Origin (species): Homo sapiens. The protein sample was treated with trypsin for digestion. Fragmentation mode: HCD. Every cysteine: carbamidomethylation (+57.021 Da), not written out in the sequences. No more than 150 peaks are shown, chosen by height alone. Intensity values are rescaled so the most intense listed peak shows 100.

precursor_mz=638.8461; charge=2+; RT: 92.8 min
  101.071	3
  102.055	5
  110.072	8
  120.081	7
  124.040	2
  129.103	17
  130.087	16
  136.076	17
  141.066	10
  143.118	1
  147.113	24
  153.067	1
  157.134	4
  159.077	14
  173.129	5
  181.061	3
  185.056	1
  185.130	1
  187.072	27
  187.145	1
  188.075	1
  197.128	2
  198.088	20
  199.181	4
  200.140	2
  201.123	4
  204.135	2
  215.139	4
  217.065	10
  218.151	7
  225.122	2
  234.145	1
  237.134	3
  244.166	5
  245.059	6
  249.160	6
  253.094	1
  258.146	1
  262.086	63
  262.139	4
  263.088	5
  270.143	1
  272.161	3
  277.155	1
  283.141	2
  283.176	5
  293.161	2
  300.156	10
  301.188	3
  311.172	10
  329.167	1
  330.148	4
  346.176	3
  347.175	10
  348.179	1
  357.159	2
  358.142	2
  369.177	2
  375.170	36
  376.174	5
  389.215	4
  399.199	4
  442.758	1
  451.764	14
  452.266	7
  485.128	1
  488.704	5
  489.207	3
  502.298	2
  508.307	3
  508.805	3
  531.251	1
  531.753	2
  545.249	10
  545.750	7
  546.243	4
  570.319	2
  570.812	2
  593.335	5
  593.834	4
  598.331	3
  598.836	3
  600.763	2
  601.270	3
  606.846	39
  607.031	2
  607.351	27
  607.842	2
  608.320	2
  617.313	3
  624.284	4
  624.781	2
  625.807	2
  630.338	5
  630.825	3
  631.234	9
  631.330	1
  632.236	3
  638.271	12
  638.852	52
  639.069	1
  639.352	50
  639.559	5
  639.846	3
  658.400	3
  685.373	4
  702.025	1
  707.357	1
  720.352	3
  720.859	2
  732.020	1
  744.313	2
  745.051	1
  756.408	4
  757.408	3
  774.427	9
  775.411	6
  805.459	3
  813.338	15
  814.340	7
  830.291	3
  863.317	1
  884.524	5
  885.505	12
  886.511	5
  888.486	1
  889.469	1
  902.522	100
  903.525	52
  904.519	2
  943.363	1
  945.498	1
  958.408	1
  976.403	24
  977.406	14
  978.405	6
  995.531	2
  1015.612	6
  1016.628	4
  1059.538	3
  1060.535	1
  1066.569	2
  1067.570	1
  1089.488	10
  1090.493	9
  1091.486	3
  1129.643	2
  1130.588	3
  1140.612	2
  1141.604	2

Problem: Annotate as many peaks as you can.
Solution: y1 147.113; y2 218.151; y4 389.215; y5 502.298; y6 658.400; y8 902.522; y8^2 451.764; y9 1015.612; y9^2 508.307; y10 1129.643; b2 262.086; b3 375.170; b7 888.486; b8 945.498; b9 1059.538; b10 1130.588; y1-H2O 129.103; y1-NH3 130.087; y2-H2O 200.140; y2-NH3 201.123; y8-NH3 885.505; b2-CH4SO 198.088; b2-NH3 245.059; b3-CH4SO 311.172; b3-H2O 357.159; b3-NH3 358.142; a3 347.175; prec-CH4SO^2 606.846; prec-NH3^2 630.338; imm F 120.081; b2 iso1 263.088; a3 iso1 348.179; b3 iso1 376.174; y8^2 iso1 452.266; y9^2 iso1 508.805; prec-CH4SO^2 iso1 607.351; y8-NH3 iso1 886.511; y8 iso1 903.525; b9 iso1 1060.535

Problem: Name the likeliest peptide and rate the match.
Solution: M[Oxidation]NIPFRIGNAK
Certainty: 99%

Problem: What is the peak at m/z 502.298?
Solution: The signal at m/z 502.298 is annotated y5: the last 5 residues (IGNAK), charge 1+.